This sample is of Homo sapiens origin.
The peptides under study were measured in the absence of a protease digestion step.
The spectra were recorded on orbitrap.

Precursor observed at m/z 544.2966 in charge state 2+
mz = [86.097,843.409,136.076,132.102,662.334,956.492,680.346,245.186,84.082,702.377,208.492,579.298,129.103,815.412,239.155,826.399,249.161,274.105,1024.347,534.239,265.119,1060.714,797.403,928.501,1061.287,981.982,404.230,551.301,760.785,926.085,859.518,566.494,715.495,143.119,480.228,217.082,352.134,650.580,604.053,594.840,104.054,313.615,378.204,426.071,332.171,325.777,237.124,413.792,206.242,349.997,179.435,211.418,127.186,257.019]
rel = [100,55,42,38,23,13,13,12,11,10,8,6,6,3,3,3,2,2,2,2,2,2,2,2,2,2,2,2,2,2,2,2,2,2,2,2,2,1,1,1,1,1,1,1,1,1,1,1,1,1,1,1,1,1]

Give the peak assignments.
132.102 y1, 245.186 y2, 480.228 b4, 579.298 b5, 680.346 b6, 843.409 b7, 956.492 b8, 662.334 b6-H2O, 551.301 a5, 815.412 a7, 928.501 a8, 237.124 int(TY-CO), 265.119 int(TY), 352.134 int(YGM), 378.204 int(TYL), 84.082 immonium K-NH3, 86.097 immonium L/I, 104.054 immonium M, 136.076 immonium Y

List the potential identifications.
KYGMVTYLL
Reliability: 99%